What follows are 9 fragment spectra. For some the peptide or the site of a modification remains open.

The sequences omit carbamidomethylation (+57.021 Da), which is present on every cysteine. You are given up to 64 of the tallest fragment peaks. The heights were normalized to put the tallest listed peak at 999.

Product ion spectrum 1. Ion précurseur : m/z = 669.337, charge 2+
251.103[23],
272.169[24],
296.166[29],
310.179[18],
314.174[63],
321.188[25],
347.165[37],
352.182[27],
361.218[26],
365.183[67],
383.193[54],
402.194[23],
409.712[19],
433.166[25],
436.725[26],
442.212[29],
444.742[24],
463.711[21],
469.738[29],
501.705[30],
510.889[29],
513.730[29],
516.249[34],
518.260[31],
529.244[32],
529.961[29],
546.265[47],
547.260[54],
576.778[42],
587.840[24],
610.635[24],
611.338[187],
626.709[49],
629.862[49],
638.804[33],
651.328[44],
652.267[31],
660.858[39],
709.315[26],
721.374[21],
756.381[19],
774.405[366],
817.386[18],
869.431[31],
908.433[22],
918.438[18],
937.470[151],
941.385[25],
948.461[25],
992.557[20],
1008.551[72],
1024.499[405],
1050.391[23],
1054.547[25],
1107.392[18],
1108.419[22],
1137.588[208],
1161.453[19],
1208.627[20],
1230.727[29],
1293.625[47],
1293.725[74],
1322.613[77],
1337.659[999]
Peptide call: EAISYYSK(+86.04)YK [0.90]
Formula: C63H92N12O20; Theoretical neutral mass: 1336.6551 Da; Protein match: Trafficking protein particle complex subunit 9 (Trappc9, Q3U0M1); Species: Mus musculus
Fragment annotation: b3-18 = 296.166; y2 = 310.179; b3 = 314.174; b4-18 = 383.193; b5-18 = 546.265; y4 = 611.338; b6-18 = 709.315; y5 = 774.405; y6 = 937.470; y7 = 1024.499; y8 = 1137.588; y9 = 1208.627

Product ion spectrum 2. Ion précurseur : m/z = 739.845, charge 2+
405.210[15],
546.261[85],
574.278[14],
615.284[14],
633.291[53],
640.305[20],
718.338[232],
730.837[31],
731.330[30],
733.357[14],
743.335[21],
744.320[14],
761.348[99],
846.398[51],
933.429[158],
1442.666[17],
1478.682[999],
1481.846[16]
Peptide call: AEMK(+86.04)SQPSETER [0.40]; alternatively something else [0.60]
Fragment annotation: y3 = 405.210; b4 = 546.261; b5-18 = 615.284; b5 = 633.291; y6 = 718.338; p-18(2+) = 730.837; p-17(2+) = 731.330; a6 = 733.357; b6-18 = 743.335; b6-17 = 744.320; b6 = 761.348; y7 = 846.398; y8 = 933.429; p = 1478.682

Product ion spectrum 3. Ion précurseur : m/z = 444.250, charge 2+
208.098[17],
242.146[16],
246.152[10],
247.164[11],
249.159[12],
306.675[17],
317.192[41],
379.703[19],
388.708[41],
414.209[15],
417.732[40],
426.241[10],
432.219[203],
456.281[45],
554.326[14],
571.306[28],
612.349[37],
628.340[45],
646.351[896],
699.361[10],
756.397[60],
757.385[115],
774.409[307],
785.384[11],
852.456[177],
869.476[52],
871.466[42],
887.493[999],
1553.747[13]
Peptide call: LQK(+86.04)DAAR [0.90]
Formula: C37H66N12O13; Theoretical neutral mass: 886.4872 Da
Fragment annotation: y4-17(2+) = 208.098; b2 = 242.146; y2 = 246.152; y3 = 317.192; y4-18 = 414.209; y4 = 432.219; b3 = 456.281; b4 = 571.306; y5-18 = 628.340; y5 = 646.351; y6-18 = 756.397; y6-17 = 757.385; y6 = 774.409; p = 887.493

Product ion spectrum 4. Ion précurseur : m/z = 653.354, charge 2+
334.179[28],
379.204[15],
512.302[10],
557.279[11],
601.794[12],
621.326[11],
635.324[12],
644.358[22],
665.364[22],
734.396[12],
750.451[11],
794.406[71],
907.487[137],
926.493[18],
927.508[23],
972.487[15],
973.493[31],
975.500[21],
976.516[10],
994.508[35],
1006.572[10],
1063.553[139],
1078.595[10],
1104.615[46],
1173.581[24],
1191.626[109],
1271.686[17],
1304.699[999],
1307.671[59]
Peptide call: LDAVLEEFK(+86.04)R [0.40]; alternatively something else [0.60]
Fragment annotation: b5 = 512.302; p-18(2+) = 644.358; y4 = 665.364; y5 = 794.406; y6 = 907.487; y7 = 1006.572

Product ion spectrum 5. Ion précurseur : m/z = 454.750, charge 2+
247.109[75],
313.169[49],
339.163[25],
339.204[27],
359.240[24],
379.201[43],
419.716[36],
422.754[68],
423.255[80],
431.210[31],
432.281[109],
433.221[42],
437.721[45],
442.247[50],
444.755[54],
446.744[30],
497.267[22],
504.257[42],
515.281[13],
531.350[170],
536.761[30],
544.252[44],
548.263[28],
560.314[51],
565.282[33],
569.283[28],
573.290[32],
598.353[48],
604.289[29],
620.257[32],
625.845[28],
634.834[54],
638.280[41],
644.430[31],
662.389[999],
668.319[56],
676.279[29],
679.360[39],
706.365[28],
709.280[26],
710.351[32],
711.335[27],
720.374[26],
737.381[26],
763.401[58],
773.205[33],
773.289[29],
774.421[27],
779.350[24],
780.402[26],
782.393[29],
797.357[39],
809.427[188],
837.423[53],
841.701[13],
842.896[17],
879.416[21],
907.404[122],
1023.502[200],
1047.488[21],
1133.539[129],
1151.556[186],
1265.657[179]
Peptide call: VM(+15.99)MVAK(+86.04)K [0.70]; alternatively VM(+15.99)MVAKK(+86.04) [0.15]
Positional isomers that this scan does not fully resolve.
Protein match: Protein disulfide-isomerase A3 (Pdia3, P27773); Species: Mus musculus
Fragment annotation (best match): b2 = 247.109; p-64(2+) = 422.754; y3 = 432.281; y4 = 531.350; b5 = 548.263; y5 = 662.389; y6 = 809.427

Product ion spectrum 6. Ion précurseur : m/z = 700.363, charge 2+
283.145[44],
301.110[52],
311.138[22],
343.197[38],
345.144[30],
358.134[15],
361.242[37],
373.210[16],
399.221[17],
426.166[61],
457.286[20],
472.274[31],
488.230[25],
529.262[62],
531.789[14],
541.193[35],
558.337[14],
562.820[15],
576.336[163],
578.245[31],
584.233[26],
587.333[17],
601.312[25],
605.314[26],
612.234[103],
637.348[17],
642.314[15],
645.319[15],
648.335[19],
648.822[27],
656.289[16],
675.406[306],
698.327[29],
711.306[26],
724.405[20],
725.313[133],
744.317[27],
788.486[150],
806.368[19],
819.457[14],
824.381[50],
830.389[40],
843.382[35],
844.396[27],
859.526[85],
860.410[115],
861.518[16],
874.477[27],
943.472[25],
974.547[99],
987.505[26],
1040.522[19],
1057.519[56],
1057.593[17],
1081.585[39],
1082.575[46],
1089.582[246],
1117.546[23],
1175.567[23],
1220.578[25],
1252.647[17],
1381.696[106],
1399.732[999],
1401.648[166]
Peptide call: FYDDAIVSQK(+86.04)K [0.90]
Formula: C64H98N14O21; Theoretical neutral mass: 1398.7031 Da; Protein match: U5 small nuclear ribonucleoprotein 200 kDa helicase (Snrnp200, Q6P4T2); Species: Mus musculus
Fragment annotation: a2 = 283.145; b2 = 311.138; y2 = 361.242; int DAIV = 399.221; b3 = 426.166; y3-17 = 472.274; b4 = 541.193; y4 = 576.336; a5 = 584.233; b5 = 612.234; y5 = 675.406; b6 = 725.313; y6 = 788.486; b7-18 = 806.368; b7 = 824.381; y7 = 859.526; y8 = 974.547; y9 = 1089.582; y10 = 1252.647

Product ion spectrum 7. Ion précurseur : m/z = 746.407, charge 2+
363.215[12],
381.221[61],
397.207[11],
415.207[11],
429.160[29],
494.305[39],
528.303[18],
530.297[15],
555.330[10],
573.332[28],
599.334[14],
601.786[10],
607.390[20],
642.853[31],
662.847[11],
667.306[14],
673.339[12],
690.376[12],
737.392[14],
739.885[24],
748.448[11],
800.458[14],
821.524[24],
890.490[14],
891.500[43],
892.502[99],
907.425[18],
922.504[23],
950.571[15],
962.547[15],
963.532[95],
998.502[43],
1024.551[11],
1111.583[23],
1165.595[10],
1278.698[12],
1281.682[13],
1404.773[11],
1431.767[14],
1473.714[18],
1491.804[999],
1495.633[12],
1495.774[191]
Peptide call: SPEDLEK(+86.04)LLPHK [0.40]; alternatively something else [0.60]
Fragment annotation: y3-18 = 363.215; y3 = 381.221; b4 = 429.160; y4 = 494.305; y5 = 607.390; p-18(2+) = 737.392; y6 = 821.524; y7 = 950.571; b8 = 998.502; b9 = 1111.583; y11 = 1404.773; p = 1491.804

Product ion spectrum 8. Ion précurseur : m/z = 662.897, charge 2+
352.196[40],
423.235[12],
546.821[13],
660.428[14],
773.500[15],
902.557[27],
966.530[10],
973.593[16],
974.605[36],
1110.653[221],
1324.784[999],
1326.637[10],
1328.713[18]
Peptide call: TIHAELSK(+86.04)LVK [0.85]; alternatively something else [0.15]
Formula: C60H105N15O18; Theoretical neutral mass: 1323.7762 Da; Protein match: Peptidyl-prolyl cis-trans isomerase FKBP8 (Fkbp8, O35465); Species: Mus musculus
Fragment annotation: b3 = 352.196; b4 = 423.235; y9-18(2+) = 546.821; y5 = 660.428; y7 = 902.557; b8 = 966.530; y8 = 973.593; y9 = 1110.653; p = 1324.784

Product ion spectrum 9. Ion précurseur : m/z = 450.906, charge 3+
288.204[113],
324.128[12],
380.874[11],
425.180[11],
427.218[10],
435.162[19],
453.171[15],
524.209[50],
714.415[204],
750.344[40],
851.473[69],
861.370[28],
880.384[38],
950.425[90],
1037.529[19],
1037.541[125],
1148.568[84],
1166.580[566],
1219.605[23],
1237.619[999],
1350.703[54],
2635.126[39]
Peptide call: IAEGEHPK(+86.04)DIR [0.90]
Formula: C58H95N17O20; Theoretical neutral mass: 1349.6939 Da; Protein match: Dolichyl-diphosphooligosaccharide--protein glycosyltransferase subunit STT3B (Stt3b, Q3TDQ1); Species: Mus musculus
Fragment annotation: y2 = 288.204; int GEH = 324.128; int PK(+86.04)D = 427.218; int EGEH = 453.171; y5 = 714.415; y6 = 851.473; y8 = 1037.541; y9-18 = 1148.568; y9 = 1166.580; y10-18 = 1219.605; y10 = 1237.619; p = 1350.703

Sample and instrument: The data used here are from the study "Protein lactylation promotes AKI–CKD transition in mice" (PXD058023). Source organism: Mus musculus. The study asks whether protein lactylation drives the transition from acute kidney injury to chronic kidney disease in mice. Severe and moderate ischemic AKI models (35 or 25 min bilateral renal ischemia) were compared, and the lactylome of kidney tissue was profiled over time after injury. Proteins were subjected to digestion with trypsin. These spectra were measured on timsTOF Pro. Peaks come from MaxQuant's processed lists, in which most multiply charged fragments are given as 1+.